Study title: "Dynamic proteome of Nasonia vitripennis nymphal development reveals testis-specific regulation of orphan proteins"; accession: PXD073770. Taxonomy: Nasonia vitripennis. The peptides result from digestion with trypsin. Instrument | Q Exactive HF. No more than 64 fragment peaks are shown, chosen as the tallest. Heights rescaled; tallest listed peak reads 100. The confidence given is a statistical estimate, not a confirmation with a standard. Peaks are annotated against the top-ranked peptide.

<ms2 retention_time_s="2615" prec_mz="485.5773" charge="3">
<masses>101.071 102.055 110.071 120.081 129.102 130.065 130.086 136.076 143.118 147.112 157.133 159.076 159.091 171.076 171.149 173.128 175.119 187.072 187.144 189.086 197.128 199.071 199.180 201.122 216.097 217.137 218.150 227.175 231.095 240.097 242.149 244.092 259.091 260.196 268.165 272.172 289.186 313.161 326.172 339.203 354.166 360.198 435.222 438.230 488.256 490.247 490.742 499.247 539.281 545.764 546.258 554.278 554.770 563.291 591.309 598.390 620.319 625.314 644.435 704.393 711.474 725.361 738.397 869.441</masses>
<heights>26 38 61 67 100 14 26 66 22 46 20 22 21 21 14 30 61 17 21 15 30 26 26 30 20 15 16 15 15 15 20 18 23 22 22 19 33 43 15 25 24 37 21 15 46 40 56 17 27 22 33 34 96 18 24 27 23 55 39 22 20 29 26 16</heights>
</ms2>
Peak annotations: 175.119 -> y1, 360.198 -> y3, 488.256 -> y4, 625.314 -> y5, 313.161 -> y5^2, 738.397 -> y6, 869.441 -> y7, 435.222 -> y7^2, 499.247 -> y8^2, 490.742 -> y8-17^2, 554.770 -> y9-17^2, 199.071 -> b2-18, 102.055 -> a1, 189.086 -> a2, 101.071 -> imm Q, 110.071 -> imm H
Likeliest peptide: ESLQQMLHQGQR
Certainty: very high, 99%
Modifications: none; Precursor error: +0.3 ppm; Share of listed intensity explained: 33%; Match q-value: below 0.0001; Observed mass: 1453.710 Da; Order taken from the database: E1-Q4, G10-Q11